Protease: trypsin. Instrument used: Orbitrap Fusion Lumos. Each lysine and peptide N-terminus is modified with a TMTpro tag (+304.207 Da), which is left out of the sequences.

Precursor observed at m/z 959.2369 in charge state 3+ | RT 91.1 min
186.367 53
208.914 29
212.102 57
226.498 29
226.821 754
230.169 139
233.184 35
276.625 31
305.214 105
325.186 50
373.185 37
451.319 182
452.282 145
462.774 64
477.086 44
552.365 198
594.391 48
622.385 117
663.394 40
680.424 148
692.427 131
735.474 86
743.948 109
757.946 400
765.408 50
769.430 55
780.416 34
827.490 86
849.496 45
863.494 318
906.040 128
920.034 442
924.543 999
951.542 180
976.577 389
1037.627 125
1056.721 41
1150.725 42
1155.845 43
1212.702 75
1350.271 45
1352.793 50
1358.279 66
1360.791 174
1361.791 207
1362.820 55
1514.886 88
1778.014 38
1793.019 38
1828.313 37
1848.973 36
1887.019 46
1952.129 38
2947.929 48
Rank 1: FGLLTDKMPNLLPFQTK
Assignment confidence: very strong
Modifications: only the fixed ones; Chemical formula: C116[13C]21H222N24[15N]6O33S; Precursor error: +0.9 ppm; Bonds covered: 13 of 16; Measured neutral mass: 2874.689 Da
Marked peaks: 451.32 (y(1)) | 552.37 (y(2)) | 680.42 (y(3)) | 827.49 (y(4)) | 924.54 (y(5)) | 462.77 (y(5)++) | 1037.63 (y(6)) | 1212.70 (y(16)++) | 452.28 (b(1)) | 622.39 (b(3)) | 735.47 (b(4)) | 951.54 (b(6)) | 692.43 (b(7)++) | 1514.89 (b(8)) | 757.95 (b(8)++) | 863.49 (b(10)++) | 920.03 (b(11)++) | 1952.13 (b(12)) | 976.58 (b(12)++) | 663.39 (y(3)-NH3) | 594.39 (a(3)) | 212.10 (int PN) | 325.19 (int PNL) | 373.19 (int PFQ) | 780.42 (int TDKM) | 305.21 (intact tag)